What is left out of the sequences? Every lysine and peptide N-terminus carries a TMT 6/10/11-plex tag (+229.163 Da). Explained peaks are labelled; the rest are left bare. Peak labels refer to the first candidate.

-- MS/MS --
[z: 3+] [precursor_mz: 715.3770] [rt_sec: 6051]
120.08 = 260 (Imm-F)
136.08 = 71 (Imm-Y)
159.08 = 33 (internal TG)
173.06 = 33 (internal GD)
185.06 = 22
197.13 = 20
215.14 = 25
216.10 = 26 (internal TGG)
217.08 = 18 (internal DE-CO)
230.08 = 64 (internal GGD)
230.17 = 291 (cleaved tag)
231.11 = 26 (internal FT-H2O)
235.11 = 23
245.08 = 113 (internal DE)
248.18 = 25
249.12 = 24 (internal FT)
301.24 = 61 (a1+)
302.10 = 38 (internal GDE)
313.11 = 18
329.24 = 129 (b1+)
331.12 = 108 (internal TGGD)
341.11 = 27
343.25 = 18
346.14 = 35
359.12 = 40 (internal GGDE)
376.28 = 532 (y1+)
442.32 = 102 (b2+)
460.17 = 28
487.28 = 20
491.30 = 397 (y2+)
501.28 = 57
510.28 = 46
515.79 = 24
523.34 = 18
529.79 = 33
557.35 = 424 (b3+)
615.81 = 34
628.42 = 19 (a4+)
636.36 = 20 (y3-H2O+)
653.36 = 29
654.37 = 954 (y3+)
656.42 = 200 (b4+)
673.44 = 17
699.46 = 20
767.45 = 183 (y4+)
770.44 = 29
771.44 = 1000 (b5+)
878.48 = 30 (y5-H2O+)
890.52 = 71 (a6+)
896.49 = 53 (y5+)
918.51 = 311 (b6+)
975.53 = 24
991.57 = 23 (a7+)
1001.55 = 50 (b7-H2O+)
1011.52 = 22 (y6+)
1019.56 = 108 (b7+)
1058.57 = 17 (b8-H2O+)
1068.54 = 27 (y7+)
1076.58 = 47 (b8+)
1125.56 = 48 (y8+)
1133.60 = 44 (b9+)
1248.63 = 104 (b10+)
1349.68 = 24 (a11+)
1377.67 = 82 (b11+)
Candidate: VIDVDFTGGDEIYDK
Certainty: 99%
PTMs: only the fixed ones | Calculated monoisotopic mass: 2143.1091 Da | Mass error: +0.1 ppm | Matched intensity: 91% | Bond coverage: 14 of 14 | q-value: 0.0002 | Protein's organism: Drosophila melanogaster | Residues whose order the peaks leave open: none

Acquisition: Species: Drosophila melanogaster. The sample: run type: fraction series; strain: w1118; material: thorax (skeletal muscle), male; mixed conditions: age 1 week and 8 weeks; fraction: 12. enzyme=trypsin. Tandem mass spectra were obtained on Orbitrap Fusion by means of HCD fragmentation.